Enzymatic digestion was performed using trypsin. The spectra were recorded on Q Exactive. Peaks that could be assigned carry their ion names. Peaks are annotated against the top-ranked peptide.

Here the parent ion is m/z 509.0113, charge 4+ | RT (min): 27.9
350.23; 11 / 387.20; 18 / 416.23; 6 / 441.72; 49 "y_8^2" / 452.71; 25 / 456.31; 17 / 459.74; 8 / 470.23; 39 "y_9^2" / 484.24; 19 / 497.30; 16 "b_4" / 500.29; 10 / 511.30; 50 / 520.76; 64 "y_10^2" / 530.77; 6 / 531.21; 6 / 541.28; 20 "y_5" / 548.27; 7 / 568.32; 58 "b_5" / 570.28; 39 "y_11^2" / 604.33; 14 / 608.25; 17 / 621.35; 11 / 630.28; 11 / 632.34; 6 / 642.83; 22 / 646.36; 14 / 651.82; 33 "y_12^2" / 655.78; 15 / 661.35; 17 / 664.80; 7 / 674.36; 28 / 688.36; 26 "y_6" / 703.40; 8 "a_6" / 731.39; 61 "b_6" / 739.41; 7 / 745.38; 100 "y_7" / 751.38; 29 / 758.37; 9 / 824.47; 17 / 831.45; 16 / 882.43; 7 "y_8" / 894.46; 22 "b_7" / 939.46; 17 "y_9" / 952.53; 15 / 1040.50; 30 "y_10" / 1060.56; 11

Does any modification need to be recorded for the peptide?
Negative.

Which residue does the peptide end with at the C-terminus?
Arginine (R)

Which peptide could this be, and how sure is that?
HLVFAYYVTGHGFGHATR 99%

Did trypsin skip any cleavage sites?
No.

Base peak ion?
The ion at m/z 745.38 is y_7, corresponding to the last 7 residues (GFGHATR), charge 1+.

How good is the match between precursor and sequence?
The deviation from the calculated m/z of 509.0090 is +4.6 ppm.